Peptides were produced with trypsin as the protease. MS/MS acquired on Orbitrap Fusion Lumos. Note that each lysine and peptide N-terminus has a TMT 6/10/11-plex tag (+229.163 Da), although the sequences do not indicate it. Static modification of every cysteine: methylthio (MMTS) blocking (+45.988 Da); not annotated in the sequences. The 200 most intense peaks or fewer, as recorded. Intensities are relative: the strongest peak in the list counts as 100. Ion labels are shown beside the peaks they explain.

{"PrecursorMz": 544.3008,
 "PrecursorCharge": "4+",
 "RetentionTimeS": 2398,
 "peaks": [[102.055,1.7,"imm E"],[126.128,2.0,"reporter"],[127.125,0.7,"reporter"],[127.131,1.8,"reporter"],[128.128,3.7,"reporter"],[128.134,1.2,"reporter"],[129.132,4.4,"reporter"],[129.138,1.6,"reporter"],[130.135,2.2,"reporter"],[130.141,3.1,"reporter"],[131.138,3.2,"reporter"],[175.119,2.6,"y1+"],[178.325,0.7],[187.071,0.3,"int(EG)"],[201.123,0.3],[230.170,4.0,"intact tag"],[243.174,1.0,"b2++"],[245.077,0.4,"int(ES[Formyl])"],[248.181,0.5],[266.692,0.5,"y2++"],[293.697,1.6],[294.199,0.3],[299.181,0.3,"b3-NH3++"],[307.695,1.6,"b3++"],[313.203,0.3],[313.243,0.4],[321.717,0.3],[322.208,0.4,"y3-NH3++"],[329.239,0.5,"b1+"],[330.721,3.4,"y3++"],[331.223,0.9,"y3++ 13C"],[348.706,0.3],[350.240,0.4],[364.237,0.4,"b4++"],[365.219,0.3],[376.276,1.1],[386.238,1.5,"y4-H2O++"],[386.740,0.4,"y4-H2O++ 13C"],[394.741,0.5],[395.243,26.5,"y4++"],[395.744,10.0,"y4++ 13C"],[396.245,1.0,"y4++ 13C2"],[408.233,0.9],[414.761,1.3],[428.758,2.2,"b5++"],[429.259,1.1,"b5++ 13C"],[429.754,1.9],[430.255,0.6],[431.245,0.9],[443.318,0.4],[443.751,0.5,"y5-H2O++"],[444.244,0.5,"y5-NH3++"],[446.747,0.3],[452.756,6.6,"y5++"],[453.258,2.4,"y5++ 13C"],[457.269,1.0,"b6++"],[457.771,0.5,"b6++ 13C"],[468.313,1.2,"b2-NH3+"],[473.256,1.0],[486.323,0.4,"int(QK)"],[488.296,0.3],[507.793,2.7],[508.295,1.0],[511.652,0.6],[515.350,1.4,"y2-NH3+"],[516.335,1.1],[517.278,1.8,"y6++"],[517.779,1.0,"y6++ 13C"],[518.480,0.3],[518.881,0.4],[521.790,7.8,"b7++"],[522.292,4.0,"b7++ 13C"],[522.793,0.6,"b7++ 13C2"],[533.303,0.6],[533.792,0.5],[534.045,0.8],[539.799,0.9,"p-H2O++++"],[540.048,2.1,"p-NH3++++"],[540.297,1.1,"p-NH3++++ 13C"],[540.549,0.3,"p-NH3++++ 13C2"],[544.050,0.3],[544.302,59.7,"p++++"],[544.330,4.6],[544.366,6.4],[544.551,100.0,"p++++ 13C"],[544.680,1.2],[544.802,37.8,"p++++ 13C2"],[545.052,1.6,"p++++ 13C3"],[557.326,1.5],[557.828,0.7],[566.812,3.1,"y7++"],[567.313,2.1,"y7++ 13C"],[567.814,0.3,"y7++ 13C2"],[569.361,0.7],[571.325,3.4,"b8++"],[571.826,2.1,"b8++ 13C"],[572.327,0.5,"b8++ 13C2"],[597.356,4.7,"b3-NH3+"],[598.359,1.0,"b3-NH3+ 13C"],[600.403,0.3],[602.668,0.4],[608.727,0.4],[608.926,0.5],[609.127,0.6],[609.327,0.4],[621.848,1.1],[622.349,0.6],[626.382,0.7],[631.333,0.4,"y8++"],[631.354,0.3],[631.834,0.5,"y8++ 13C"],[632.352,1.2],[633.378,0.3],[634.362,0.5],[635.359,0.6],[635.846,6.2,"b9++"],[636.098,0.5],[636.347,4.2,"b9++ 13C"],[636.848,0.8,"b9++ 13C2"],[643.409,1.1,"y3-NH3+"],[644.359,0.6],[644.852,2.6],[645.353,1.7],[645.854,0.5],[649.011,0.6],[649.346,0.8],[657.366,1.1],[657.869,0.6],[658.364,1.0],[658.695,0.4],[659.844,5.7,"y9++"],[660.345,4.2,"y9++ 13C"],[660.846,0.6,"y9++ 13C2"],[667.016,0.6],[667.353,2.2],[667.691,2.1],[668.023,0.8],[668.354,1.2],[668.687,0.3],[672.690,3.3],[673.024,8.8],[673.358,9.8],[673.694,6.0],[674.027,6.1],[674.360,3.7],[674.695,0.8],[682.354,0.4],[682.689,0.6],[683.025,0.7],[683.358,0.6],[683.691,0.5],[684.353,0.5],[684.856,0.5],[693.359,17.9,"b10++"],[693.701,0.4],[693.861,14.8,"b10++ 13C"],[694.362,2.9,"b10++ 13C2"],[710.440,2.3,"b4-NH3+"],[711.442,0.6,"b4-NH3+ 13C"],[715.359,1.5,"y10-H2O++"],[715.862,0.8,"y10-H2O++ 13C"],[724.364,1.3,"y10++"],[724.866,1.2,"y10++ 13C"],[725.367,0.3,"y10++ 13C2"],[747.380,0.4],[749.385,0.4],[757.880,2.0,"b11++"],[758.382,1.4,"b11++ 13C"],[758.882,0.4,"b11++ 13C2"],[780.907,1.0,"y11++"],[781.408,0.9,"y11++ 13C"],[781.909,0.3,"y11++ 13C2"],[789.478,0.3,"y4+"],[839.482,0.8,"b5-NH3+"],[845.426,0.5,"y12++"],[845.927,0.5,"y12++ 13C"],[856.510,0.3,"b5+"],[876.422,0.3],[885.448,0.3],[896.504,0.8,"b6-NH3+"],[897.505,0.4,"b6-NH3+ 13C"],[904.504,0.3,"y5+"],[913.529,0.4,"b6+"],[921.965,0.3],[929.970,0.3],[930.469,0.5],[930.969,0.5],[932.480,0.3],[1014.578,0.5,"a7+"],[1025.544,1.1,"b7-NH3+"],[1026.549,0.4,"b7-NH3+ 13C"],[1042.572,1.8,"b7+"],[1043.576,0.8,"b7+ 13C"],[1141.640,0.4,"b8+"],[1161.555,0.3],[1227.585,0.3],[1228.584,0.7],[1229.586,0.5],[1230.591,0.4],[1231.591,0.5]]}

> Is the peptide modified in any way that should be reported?
The answer is yes: formylation on S10.

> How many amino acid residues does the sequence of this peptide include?
Length: 14 residues.

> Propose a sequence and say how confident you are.
1) VRELEGEVES[Formyl]EQKR (good, 90%)